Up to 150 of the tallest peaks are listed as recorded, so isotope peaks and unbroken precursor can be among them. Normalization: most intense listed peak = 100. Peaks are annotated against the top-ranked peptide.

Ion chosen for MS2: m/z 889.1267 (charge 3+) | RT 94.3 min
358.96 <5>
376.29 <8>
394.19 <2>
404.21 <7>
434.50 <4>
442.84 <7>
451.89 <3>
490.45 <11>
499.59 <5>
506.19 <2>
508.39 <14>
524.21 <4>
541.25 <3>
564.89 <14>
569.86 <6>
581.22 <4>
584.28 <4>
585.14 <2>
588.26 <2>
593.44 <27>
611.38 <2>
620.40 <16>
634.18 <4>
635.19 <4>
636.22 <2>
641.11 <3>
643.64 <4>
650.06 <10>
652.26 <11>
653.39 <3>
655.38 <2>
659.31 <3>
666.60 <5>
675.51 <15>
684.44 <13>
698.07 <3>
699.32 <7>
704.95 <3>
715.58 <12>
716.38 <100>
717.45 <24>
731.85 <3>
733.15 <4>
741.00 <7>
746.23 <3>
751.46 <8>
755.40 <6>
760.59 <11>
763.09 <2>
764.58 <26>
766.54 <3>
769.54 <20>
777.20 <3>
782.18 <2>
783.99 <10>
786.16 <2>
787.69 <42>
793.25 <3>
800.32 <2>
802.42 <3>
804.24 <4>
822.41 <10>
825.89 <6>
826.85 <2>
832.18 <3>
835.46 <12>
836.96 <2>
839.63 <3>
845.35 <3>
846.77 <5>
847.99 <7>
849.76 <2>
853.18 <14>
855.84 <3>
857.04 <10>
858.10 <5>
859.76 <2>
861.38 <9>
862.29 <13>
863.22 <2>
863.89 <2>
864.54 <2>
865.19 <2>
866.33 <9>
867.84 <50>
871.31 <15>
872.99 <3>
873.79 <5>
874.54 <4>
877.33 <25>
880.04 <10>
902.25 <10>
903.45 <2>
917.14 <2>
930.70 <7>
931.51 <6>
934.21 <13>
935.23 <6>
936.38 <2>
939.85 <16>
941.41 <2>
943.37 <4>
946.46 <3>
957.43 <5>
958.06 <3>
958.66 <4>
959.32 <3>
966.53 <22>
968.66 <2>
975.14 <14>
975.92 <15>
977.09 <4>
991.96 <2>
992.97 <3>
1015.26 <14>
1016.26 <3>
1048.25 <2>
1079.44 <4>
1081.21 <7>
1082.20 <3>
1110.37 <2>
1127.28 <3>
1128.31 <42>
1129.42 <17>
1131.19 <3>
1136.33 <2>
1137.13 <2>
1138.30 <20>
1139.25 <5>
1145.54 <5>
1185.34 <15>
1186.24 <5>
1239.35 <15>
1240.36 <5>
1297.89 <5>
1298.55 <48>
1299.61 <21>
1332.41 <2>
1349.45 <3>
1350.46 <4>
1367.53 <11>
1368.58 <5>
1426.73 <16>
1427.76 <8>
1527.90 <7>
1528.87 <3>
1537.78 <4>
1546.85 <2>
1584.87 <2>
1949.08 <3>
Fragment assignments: y1 or a2 at 376.29; b2 at 404.21; b8^2 at 508.39; b9^2 at 564.89; b10^2 at 593.44; y9^2 at 620.40; b11^2 at 650.06; b5 at 659.31; y10^2 at 684.44; y4 at 716.38; y4 13C at 717.45; b13^2 at 764.58; y12^2 at 769.54; b14-H2O^2 at 783.99; y5 or b6 at 787.69; y13^2 at 825.89; b15^2 at 866.33; b7 at 902.25; y6 at 934.21; y6 13C at 935.23; y15^2 or b16^2 at 939.85; b17-H2O^2 at 966.53; b17^2 at 975.92; b8 at 1015.26; b8 13C at 1016.26; b9 at 1128.31; b9 13C at 1129.42; y8 at 1138.30; y8 13C at 1139.25; b10 at 1185.34; b10 13C at 1186.24; y9 at 1239.35; y9 13C at 1240.36; b11 at 1298.55; b11 13C at 1299.61; y10 at 1367.53; y10 13C at 1368.58; b12 at 1426.73; b12 13C at 1427.76
Match: (+229.16)-SSPGTQDLLGIQTGM(+15.99)M(+15.99)APENK(+229.16) - 0.99
Precursor error: +2.9 ppm
Explained intensity: 54%
Backbone bonds with an ion: 11 of 20
Protein: Centrosomal protein of 170 kDa (CEP170, Q5SW79)
Location: 312-332
Residues the ladder does not order: S1-S2, P3-T5, Q6-D7, G14-M15, M16-A17, P18-K21

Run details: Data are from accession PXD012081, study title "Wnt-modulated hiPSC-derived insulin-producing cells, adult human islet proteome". This sample is of Homo sapiens origin. Recorded for this sample: run type: fraction series; material: hiPSC-derived pancreatic endocrine cells and adult pancreatic islets (mixed in TMT pool); extract: basic pH reversed-phase peptide fraction. The protein sample was treated with trypsin for digestion. Recorded with CID fragmentation (instrument: Orbitrap Fusion). MS2 resolution: low (0.5 m/z tolerance).